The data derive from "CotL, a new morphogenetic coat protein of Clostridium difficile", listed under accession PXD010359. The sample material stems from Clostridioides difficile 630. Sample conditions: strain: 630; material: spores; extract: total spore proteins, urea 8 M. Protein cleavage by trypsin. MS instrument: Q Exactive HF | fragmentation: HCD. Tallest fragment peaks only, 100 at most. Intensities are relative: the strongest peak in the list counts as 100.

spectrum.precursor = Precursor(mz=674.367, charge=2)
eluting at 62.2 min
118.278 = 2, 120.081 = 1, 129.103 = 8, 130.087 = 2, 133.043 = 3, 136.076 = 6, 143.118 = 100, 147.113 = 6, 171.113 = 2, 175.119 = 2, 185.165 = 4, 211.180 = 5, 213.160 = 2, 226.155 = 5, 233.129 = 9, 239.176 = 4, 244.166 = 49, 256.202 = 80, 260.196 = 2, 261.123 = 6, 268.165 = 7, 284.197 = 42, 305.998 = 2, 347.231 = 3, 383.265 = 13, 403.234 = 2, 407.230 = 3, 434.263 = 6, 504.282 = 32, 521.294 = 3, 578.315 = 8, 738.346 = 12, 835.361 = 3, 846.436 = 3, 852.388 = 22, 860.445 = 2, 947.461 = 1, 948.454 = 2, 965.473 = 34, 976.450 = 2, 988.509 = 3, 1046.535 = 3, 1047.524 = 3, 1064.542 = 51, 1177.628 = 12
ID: (+57.02)-ILVLNC(+57.02)GSSSLK [80%]
Peak assignments: y1-H2O 129.103; y1-NH3 130.087; Imm-C(cam) 133.043; a1 143.118; y1 147.113; b1 171.113; internal LV-CO 185.165; internal LV 213.160; a2 256.202; y2 260.196; b2 284.197; y3 347.231; b3 383.265; y4 434.263; y5 521.294; y6 578.315; y7 738.346; y8-NH3 835.361; y8 852.388; y9-H2O 947.461; y9-NH3 948.454; y9 965.473; y10-H2O 1046.535; y10-NH3 1047.524; y10 1064.542; y11 1177.628